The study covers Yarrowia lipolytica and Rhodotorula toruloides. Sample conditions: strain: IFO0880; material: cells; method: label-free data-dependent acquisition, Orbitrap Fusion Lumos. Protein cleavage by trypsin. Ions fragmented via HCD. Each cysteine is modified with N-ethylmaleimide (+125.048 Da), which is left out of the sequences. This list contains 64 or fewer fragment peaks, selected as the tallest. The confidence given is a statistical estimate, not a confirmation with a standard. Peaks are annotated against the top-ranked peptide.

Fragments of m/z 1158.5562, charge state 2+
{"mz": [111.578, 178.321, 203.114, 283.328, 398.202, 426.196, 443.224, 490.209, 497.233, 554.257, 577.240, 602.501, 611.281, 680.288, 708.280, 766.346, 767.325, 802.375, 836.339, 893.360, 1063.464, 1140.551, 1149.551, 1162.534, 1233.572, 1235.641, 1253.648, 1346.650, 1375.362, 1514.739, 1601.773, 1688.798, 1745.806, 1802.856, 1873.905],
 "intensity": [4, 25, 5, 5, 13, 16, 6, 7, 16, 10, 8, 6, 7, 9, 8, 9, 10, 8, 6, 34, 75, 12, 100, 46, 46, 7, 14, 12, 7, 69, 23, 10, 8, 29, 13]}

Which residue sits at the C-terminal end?
It is arginine (R).

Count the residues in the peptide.
Its length is 25 residues.

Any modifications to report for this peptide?
The answer is no.

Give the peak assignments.
490.21 is y3 +SCR, 577.24 is y4 +S, 708.28 is y5 +M, 836.34 is y7 +GA, 893.36 is y8 +G, 1063.46 is y10 +GL, 1162.53 is y11 +V, 1233.57 is y12 +A, 1346.65 is y13 +L, 1514.74 is y15 +PA, 1601.77 is y16 +S, 1688.80 is y17 +S, 1745.81 is y18 +G, 1802.86 is y19 +G, 1873.91 is y20 +A, 443.22 is b5, 802.38 is b10, 1253.65 is b15, 426.20 is b5-NH3, 497.23 is b6-NH3, 554.26 is b7-NH3, 611.28 is b8-NH3, 1235.64 is b15-H2O, 1149.55 is precursor-H2O^2

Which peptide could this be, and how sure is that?
QGSGLAGGSSPALAVGLGGAMSSCR
Confidence in the match: 99%
Could also be: nothing close

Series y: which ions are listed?
y3, y4, y5, y7, y8, y10, y11, y12, y13, y15, y16, y17, y18, y19 and y20.

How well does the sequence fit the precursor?
The m/z should be 1158.5572 in theory, so the error is -0.8 ppm.

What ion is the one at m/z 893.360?
Peak m/z 893.360 -> y8: the last 8 residues (GGAMSSCR), charge 1+.

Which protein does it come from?
WD40-repeat-containing domain protein (AAT19DRAFT_11707, A0A2S9ZWD0, Rhodotorula toruloides), residues 485 to 509 (not unique: other genes encoding it, 1).